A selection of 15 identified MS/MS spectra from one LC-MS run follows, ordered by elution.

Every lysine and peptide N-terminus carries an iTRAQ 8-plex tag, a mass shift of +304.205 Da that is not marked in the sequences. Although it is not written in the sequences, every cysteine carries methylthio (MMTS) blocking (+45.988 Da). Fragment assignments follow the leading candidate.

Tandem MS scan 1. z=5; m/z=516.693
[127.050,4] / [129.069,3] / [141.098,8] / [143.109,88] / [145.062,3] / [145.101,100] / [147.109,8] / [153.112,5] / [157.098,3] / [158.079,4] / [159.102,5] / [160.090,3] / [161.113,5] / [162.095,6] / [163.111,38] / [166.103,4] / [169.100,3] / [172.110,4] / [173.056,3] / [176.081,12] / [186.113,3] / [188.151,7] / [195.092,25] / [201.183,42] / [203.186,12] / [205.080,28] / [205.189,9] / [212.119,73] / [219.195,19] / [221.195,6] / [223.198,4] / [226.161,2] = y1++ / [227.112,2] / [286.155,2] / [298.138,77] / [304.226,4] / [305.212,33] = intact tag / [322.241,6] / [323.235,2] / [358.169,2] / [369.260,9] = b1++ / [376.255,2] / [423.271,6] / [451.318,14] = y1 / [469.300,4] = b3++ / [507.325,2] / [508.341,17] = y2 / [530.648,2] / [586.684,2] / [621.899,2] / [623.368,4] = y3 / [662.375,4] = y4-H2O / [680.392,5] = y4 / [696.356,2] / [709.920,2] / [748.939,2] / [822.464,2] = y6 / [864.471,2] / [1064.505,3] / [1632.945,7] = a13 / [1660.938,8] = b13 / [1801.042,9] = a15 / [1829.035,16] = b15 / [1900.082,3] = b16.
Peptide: KAEGGGGGGRPGAPAAGDGK (90%)
Modifications: only the fixed ones
Elemental formula: C88[13C]21H183N34[15N]3O34
Cleavages seen: 9 of 19
Taxon: Homo sapiens

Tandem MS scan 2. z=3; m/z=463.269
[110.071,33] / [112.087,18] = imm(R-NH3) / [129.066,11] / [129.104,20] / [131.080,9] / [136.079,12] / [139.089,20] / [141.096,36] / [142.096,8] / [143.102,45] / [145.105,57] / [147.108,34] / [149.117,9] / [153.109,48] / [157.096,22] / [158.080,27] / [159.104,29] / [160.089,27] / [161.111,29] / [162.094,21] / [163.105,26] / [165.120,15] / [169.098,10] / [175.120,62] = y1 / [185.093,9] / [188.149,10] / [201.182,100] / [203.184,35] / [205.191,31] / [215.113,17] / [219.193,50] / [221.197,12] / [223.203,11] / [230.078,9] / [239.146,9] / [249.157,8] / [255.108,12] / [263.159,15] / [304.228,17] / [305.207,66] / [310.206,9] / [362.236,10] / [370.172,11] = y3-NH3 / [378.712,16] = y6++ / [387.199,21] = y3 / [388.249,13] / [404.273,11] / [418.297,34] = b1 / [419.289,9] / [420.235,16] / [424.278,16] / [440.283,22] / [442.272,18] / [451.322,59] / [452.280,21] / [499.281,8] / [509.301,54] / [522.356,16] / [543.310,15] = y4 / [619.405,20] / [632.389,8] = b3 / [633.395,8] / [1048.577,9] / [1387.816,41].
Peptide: IVDNVRPDR (90%)
Modifications: only the fixed ones
Elemental formula: C52[13C]7H102N19[15N]O18
Cleavages seen: 5 of 8
Taxon: Homo sapiens

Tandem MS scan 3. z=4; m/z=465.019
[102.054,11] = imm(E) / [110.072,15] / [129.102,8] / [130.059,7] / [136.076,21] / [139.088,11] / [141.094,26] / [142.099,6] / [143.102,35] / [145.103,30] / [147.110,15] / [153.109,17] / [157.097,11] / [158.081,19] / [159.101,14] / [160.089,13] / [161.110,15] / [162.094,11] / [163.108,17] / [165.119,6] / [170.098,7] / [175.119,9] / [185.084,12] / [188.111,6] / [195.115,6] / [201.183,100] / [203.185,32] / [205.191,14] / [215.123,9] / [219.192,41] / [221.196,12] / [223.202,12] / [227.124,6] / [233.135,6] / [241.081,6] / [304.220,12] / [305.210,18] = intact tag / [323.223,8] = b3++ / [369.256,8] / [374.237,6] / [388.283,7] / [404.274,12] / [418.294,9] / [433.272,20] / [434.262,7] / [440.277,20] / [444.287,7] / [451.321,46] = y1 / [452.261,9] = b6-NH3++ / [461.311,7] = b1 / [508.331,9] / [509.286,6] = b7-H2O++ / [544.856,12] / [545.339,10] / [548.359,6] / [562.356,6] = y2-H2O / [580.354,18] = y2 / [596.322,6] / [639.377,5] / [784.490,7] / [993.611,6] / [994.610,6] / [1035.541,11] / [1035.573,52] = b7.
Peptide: RLASTSDIEEK (99%)
Modifications: only the fixed ones
Elemental formula: C65[13C]14H137N21[15N]2O27
Cleavages seen: 5 of 10
Taxon: Homo sapiens

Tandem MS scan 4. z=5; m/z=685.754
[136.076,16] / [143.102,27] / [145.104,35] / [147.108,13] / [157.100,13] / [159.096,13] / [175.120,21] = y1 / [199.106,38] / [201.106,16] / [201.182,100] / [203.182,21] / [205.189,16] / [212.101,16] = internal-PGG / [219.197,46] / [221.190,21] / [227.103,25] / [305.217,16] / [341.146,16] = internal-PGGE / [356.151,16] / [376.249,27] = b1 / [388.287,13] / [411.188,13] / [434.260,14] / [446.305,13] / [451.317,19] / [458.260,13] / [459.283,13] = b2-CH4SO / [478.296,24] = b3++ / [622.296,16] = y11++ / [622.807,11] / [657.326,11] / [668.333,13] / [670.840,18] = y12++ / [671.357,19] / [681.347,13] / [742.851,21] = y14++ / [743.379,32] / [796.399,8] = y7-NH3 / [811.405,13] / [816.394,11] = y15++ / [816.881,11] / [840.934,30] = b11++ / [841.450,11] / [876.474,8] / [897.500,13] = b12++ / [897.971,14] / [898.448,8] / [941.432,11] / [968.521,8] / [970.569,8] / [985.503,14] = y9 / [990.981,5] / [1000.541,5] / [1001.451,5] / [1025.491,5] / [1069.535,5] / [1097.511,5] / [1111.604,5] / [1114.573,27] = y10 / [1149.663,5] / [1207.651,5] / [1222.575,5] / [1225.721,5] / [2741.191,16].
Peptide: AM[+15.9949]KPPGGESSNLFGSPEEATPSSRPNR (90%)
Modifications: oxidation on M2
Elemental formula: C131[13C]14H234N42[15N]2O49S
Cleavages seen: 10 of 26
Taxon: Homo sapiens

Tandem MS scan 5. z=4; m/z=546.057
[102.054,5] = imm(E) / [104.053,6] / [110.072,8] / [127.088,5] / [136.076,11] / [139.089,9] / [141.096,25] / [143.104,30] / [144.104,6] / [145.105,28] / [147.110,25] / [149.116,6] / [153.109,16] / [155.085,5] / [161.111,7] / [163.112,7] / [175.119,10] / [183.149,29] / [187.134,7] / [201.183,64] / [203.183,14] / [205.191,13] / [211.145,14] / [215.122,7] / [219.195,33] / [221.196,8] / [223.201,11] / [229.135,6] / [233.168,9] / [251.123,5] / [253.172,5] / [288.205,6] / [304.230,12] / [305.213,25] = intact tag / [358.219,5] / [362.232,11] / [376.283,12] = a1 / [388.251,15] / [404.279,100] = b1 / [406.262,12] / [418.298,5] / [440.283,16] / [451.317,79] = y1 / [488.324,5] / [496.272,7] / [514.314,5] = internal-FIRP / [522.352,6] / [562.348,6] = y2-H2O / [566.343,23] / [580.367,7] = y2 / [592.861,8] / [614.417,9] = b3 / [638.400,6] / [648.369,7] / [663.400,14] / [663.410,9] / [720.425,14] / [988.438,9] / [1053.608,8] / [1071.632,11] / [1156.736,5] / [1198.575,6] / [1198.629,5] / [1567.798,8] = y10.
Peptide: VPLFIRPEDDDEK (90%)
Modifications: only the fixed ones
Elemental formula: C84[13C]14H157N23[15N]2O30
Cleavages seen: 4 of 12
Taxon: Homo sapiens

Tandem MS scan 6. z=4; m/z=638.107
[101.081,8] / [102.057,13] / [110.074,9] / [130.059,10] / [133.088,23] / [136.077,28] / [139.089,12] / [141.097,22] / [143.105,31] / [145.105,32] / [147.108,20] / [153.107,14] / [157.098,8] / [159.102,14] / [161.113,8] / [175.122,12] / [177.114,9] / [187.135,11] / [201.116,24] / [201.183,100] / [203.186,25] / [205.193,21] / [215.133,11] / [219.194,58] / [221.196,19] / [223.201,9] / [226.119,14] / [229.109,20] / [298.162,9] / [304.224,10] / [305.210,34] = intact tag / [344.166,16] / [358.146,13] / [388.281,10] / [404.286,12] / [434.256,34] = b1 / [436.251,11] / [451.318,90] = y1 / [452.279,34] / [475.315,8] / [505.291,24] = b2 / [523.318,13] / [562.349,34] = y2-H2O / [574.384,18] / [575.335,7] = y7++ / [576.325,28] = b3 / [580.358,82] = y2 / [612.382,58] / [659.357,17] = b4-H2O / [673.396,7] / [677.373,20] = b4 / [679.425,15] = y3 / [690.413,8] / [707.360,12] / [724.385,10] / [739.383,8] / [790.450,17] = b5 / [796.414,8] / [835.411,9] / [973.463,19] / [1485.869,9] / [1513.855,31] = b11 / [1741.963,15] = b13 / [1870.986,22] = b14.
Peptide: EAATLEVERPLPMEVEK (99%)
Modifications: only the fixed ones
Elemental formula: C98[13C]14H189N27[15N]2O35S
Cleavages seen: 11 of 16
Taxon: Homo sapiens

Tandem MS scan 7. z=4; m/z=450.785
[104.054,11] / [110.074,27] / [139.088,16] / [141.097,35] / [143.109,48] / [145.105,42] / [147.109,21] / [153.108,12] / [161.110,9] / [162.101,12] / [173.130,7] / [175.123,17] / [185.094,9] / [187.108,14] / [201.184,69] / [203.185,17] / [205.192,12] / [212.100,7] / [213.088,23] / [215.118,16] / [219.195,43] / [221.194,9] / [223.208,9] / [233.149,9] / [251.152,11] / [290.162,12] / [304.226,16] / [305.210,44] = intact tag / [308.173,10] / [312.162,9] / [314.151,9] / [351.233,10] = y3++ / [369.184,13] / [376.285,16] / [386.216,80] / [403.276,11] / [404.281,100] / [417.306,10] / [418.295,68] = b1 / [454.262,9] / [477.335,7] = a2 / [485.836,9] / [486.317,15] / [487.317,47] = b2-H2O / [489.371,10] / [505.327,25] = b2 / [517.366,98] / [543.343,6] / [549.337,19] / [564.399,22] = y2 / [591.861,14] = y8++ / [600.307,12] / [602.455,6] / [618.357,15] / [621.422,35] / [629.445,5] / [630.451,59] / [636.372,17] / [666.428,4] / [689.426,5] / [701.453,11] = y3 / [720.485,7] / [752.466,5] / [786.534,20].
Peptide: ISIPDVGLHLK (99%)
Modifications: only the fixed ones
Elemental formula: C69[13C]14H142N20[15N]2O21
Cleavages seen: 5 of 10
Taxon: Homo sapiens

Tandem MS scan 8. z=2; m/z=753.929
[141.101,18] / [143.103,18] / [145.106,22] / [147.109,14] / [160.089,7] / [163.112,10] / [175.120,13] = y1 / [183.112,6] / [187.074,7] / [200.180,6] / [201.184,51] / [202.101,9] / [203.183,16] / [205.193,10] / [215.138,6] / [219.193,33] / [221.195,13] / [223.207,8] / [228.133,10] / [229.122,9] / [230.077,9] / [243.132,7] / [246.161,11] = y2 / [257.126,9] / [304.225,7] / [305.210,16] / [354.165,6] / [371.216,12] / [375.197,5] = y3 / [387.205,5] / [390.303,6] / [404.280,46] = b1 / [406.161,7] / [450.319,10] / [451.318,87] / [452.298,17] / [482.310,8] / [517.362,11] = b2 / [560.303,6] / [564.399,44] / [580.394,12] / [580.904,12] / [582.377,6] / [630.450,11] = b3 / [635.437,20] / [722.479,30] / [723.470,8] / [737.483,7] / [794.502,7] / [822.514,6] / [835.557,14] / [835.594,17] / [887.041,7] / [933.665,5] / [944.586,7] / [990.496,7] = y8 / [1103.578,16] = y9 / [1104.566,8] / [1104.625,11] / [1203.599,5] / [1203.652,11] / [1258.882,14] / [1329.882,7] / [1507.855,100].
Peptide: VLLMELEEAR (90%)
Modifications: only the fixed ones
Elemental formula: C59[13C]7H115N16[15N]O20S
Cleavages seen: 6 of 9
Taxon: Homo sapiens

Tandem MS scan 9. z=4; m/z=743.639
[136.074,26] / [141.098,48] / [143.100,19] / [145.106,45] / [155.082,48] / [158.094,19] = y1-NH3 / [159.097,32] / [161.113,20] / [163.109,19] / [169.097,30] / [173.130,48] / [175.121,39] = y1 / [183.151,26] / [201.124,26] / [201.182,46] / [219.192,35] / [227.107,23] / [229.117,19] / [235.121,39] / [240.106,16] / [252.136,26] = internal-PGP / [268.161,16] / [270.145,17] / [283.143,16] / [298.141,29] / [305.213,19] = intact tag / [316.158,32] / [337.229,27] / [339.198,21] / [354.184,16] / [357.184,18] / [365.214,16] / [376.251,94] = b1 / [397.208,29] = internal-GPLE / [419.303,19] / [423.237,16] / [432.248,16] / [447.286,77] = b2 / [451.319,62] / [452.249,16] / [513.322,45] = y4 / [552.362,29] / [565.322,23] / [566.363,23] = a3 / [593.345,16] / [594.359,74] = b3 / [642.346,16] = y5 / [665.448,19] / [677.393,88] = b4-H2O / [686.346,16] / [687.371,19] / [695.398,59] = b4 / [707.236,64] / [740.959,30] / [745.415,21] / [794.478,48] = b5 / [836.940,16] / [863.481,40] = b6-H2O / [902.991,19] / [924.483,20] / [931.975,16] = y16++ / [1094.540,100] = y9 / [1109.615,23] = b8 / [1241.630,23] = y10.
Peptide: AAFTVSLDPGPLEQFPHSMEPQLR (90%)
Modifications: only the fixed ones
Elemental formula: C127[13C]7H207N34[15N]O39S
Cleavages seen: 11 of 23
Taxon: Homo sapiens

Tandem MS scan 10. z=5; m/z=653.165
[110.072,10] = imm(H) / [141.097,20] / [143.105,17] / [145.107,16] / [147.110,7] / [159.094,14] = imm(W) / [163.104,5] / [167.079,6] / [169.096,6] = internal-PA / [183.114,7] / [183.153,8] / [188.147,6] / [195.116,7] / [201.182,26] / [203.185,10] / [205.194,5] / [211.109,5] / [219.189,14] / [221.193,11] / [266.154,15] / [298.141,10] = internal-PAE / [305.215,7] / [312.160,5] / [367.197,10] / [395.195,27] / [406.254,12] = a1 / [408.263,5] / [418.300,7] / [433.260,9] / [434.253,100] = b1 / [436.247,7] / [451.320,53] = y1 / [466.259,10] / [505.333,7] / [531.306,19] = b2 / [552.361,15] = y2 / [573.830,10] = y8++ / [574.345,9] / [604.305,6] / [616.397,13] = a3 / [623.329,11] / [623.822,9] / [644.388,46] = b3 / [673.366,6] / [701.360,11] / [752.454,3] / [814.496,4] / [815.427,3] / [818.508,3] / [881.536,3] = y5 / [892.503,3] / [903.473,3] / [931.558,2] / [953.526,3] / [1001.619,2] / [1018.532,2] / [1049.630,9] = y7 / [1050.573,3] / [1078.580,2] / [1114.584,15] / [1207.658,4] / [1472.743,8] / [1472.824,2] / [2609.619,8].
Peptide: EPLPPIQQHIWNMLNPPAEVTTK (90%)
Modifications: only the fixed ones
Elemental formula: C135[13C]14H237N37[15N]2O40S
Cleavages seen: 8 of 22
Taxon: Homo sapiens

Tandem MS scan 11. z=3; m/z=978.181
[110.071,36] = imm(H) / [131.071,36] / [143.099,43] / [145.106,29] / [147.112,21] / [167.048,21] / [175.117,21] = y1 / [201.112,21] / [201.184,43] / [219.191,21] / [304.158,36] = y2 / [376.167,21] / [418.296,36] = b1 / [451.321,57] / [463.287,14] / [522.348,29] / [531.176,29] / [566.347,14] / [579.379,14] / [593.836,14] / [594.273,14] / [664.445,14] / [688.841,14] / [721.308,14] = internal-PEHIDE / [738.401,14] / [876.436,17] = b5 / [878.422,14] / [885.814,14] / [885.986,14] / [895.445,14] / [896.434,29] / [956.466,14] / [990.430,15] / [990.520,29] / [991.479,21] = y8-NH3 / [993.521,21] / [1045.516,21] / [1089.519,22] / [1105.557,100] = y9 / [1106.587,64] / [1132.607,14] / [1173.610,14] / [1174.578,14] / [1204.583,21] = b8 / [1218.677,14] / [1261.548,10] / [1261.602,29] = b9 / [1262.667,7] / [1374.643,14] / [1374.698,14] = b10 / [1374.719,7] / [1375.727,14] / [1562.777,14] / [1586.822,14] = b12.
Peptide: LNNDDNVDGLLVQLPLPEHIDER (90%)
Modifications: only the fixed ones
Elemental formula: C120[13C]7H206N35[15N]O43
Cleavages seen: 9 of 22
Taxon: Homo sapiens

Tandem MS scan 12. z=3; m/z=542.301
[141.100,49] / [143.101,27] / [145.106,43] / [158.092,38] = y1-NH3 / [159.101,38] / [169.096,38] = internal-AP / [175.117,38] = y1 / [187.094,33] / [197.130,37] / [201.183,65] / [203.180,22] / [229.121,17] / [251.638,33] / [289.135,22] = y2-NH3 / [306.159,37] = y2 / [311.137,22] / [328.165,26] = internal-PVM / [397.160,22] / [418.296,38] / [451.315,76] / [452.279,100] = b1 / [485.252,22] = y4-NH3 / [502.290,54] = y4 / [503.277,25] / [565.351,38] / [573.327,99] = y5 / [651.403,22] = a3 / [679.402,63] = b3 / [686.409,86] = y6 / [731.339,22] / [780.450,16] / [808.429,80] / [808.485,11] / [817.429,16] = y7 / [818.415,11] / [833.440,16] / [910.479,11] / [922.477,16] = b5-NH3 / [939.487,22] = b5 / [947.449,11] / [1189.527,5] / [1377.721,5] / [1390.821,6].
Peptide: FLNEMIAPVMR (99%)
Modifications: only the fixed ones
Elemental formula: C66[13C]7H121N18[15N]O18S2
Cleavages seen: 8 of 10
Taxon: Homo sapiens

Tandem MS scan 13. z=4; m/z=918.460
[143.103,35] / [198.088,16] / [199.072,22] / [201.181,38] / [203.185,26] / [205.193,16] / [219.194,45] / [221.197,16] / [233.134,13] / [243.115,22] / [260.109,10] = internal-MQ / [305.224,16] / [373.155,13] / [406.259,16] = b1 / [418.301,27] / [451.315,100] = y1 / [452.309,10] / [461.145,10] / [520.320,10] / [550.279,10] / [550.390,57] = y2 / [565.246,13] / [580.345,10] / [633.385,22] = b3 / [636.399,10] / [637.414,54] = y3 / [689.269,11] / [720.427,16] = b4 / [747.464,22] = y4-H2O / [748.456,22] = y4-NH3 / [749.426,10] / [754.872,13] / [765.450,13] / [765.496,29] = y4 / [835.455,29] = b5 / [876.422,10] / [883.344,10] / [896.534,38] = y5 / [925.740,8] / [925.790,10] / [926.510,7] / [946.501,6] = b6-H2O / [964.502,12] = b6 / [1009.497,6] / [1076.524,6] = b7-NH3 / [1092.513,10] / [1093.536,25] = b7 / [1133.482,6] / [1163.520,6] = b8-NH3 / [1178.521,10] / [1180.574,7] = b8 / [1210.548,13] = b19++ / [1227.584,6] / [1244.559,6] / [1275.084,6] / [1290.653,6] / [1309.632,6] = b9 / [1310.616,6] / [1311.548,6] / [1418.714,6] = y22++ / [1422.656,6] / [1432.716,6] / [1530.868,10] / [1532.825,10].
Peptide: TNISDEESEQATEM[+15.9949]LVHNAQNLMQSVK (85%)
Modifications: oxidation on M14
Elemental formula: C138[13C]14H252N42[15N]2O56S2
Cleavages seen: 14 of 26
Taxon: Homo sapiens

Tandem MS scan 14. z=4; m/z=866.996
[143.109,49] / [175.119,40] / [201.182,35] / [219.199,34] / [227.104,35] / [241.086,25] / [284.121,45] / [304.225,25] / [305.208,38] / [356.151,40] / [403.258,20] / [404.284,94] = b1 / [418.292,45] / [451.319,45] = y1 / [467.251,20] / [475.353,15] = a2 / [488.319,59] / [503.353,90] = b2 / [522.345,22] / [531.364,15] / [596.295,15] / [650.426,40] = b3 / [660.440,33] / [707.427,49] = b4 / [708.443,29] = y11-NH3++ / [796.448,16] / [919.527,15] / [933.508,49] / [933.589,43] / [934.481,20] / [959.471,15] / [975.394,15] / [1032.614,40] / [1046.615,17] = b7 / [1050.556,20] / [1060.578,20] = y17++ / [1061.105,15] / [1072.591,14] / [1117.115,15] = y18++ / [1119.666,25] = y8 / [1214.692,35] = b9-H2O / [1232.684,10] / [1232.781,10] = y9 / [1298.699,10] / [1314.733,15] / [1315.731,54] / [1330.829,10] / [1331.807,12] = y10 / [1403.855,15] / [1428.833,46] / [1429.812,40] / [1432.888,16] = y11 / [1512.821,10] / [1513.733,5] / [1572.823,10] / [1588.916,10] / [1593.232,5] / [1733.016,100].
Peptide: VVFGPELVSLGPEEQFTVLSLSAGRPK (90%)
Modifications: only the fixed ones
Elemental formula: C145[13C]14H258N38[15N]2O45
Cleavages seen: 12 of 26
Taxon: Homo sapiens

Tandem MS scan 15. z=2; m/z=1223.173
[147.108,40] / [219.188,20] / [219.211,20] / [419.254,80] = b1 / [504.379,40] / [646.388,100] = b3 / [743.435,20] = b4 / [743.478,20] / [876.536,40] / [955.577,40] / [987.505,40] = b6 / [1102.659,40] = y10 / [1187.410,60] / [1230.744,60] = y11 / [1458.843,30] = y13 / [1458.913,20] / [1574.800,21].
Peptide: NLNPEDIDQLITISGMVIR (90%)
Modifications: only the fixed ones
Elemental formula: C99[13C]7H181N28[15N]O34S
Cleavages seen: 6 of 18
Taxon: Homo sapiens

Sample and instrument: Origin (species): Homo sapiens. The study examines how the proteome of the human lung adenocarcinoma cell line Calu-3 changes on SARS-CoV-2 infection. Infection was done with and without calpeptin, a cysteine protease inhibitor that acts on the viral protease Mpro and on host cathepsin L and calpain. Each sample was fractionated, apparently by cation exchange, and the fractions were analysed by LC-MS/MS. Sample details: strain: Calu-3; material: cells. The protein sample was treated with trypsin for digestion. Data were collected on TripleTOF 5600.